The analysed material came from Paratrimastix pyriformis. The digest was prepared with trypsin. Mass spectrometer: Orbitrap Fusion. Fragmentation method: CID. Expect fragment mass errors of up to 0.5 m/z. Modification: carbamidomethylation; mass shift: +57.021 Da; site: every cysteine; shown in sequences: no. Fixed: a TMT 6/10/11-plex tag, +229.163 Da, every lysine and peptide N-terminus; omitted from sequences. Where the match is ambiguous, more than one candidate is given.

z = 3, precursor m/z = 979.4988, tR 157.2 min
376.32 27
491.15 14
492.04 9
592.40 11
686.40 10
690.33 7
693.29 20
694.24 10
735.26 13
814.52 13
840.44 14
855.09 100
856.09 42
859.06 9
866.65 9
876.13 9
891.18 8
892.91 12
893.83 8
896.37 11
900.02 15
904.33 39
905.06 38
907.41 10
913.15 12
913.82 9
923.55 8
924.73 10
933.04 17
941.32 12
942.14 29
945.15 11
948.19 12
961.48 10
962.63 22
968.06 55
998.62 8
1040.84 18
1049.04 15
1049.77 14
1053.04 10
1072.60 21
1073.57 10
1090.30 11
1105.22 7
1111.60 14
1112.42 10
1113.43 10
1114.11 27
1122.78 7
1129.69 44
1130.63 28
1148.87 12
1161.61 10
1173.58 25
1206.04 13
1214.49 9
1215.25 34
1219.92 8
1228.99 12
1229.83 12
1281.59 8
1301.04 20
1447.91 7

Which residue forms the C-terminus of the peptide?
Lysine [K].

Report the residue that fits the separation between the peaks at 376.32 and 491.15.
The step is 114.83; aspartate (D) has residue mass 115.03 and matches it.

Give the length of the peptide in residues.
22 residues long.

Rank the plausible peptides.
IEDVQGTTCLTNFVGMTFTTDK
Posterior probability: 0.99

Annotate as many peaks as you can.
376.32 -> y1 | 491.15 -> y2 | 592.40 -> y3 | 686.40 -> b4 | 693.29 -> y4 | 694.24 -> y4 13C | 814.52 -> b5 | 840.44 -> y5 | 855.09 -> b13++ | 904.33 -> b14++ | 923.55 -> y6-H2O or y14-H2O++ | 998.62 -> b16++ | 1049.04 -> b17++ | 1072.60 -> y7 | 1111.60 -> y8-H2O | 1112.42 -> y8-H2O 13C | 1122.78 -> b18++ | 1129.69 -> y8 | 1130.63 -> y8 13C | 1281.59 -> b21++ | 1447.91 -> b11

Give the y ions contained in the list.
y1, y2, y3, y4, y5, y7 and y8.

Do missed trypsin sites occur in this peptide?
It has none.

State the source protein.
Small ribosomal subunit protein eS1 (PAPYR_7899, A0ABQ9YMN6), residues 89 to 110.